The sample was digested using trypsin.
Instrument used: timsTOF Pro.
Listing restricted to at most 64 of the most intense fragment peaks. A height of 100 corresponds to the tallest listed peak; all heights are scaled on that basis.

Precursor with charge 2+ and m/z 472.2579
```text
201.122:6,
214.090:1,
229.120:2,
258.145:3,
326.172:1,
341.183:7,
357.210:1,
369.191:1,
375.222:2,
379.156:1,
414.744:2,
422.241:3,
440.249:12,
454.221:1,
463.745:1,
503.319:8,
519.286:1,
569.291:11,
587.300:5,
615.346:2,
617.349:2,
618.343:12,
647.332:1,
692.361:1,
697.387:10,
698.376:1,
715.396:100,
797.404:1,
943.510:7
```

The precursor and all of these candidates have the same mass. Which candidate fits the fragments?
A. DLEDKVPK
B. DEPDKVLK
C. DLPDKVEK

C
Series b and y, matched ions: 4 for A, 2 for B and 9 for C.

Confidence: confident, 99%
Ions assigned:
a2+: 201.122
b2+: 229.120
y2-H2O+: 258.145
b3+: 326.172
internal PDK: 341.183
y3-H2O+: 357.210
y3+: 375.222
y7++: 414.744
internal PDKV: 440.249
parent-NH3++: 463.745
y4+: 503.319
b5+: 569.291
y5+: 618.343
y6-H2O+: 697.387
y6-NH3+: 698.376
y6+: 715.396
b7+: 797.404
parent+: 943.510